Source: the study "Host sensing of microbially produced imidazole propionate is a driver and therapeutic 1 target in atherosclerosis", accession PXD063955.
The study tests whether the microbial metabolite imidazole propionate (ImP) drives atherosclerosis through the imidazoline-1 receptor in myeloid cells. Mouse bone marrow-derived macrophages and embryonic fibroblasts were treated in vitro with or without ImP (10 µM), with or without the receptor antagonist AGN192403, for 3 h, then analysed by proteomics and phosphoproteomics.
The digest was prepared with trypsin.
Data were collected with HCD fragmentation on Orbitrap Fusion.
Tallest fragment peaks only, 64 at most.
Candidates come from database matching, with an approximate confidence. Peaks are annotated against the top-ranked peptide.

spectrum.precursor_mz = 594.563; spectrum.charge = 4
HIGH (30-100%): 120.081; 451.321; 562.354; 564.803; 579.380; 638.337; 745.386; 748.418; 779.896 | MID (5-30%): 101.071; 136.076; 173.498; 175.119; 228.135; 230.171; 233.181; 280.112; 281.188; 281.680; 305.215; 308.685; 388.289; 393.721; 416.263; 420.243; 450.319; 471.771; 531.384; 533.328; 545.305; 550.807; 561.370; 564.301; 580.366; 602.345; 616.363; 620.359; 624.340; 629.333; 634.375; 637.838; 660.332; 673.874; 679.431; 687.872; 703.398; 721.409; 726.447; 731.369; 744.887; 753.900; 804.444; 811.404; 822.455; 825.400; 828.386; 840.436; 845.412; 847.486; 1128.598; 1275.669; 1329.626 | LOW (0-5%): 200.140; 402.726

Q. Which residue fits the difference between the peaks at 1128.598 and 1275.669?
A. They sit 147.071 apart, and that matches phenylalanine (F) (residue mass 147.068).

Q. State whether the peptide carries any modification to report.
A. Yes. Reportable: a TMTpro tag on the N-terminus, carbamidomethylation on C12 and a TMTpro tag on K15.

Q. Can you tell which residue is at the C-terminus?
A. Lysine, i.e. K.

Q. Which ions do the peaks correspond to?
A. [(451.32, "y1+"), (579.38, "y2+"), (471.77, "b6++"), (1128.60, "b8+"), (564.80, "b8++"), (1275.67, "b9+"), (638.34, "b9++"), (687.87, "b10++"), (745.39, "b11++"), (825.40, "b12++"), (561.37, "y2-H2O+"), (562.35, "y2-NH3+"), (281.68, "y2-NH3++"), (629.33, "b9-H2O++"), (101.07, "imm Q"), (120.08, "imm F"), (305.22, "cleaved tag")]

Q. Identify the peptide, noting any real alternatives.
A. (+304.21)-ARPPSEGEFVDC(+57.02)FQK(+304.21) [firm]

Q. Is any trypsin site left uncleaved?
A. Zero missed sites.

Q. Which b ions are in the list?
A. b6, b8, b9, b10, b11 and b12.

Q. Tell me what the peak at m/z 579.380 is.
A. The peak at m/z 579.380 belongs to y2+, i.e. the last 2 residues (QK), charge 1+.

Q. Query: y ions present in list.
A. y1 and y2.